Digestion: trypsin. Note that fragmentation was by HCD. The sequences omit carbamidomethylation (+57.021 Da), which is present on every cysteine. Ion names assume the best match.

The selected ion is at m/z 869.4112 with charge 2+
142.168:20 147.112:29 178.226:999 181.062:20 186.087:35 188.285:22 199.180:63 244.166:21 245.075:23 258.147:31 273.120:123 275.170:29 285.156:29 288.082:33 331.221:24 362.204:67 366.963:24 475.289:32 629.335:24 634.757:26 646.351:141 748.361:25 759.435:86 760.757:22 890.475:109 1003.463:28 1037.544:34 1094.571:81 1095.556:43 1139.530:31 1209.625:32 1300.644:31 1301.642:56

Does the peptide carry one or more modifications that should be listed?
No, there is none to report.

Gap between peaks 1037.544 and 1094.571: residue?
Between the peaks lies a gap of 57.027, matching glycine (G), for which the residue mass is 57.021.

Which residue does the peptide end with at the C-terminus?
That is lysine (K).

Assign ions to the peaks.
y1 147.112
a3 258.147
y2 275.170
int. IGN 285.156
int. GDD 288.082
y3 362.204
y4 475.289
y6-NH3 629.335
y6 646.351
y7 759.435
y8 890.475
y9 1037.544
y10 1094.571

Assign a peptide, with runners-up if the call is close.
IGDDENGFMIGNLSQK (confidence 99%)